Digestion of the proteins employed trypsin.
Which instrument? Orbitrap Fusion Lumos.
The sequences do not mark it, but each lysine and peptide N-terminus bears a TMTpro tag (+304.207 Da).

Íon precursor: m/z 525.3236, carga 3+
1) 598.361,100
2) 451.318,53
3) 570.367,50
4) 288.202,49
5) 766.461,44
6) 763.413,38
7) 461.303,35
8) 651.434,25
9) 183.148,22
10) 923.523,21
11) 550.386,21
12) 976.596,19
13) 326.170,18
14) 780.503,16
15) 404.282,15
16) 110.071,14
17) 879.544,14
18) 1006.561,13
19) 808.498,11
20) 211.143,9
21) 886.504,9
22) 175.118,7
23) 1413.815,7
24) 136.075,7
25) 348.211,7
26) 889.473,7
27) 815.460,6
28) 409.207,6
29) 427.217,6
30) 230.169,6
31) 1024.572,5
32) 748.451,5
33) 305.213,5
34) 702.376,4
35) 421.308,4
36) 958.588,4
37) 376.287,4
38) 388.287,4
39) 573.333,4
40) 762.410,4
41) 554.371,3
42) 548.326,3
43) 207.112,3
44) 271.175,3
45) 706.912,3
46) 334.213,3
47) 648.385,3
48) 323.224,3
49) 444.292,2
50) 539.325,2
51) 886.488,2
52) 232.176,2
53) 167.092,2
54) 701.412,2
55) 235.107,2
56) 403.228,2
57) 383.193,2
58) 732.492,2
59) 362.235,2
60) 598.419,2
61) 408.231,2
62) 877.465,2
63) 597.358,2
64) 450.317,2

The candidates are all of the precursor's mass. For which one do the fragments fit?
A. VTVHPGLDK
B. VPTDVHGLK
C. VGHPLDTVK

C: VGHPLDTVK.

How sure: secure
Annotated peaks:
| m/z | ion |
|---|---|
| 451.318 | y1 |
| 550.386 | y2 |
| 651.434 | y3 |
| 766.461 | y4 |
| 879.544 | y5 |
| 976.596 | y6 |
| 404.282 | b1 |
| 461.303 | b2 |
| 598.361 | b3 |
| 348.211 | b4++ |
| 808.498 | b5 |
| 923.523 | b6 |
| 1024.572 | b7 |
| 748.451 | y4-H2O |
| 958.588 | y6-H2O |
| 548.326 | y7-H2O++ |
| 1006.561 | b7-H2O |
| 376.287 | a1 |
| 570.367 | a3 |
| 780.503 | a5 |
| 183.148 | internal-PL-CO |
| 211.143 | internal-PL |
| 326.170 | internal-PLD |
| 427.217 | internal-PLDT |
| 110.071 | imm H |
| 305.213 | whole tag |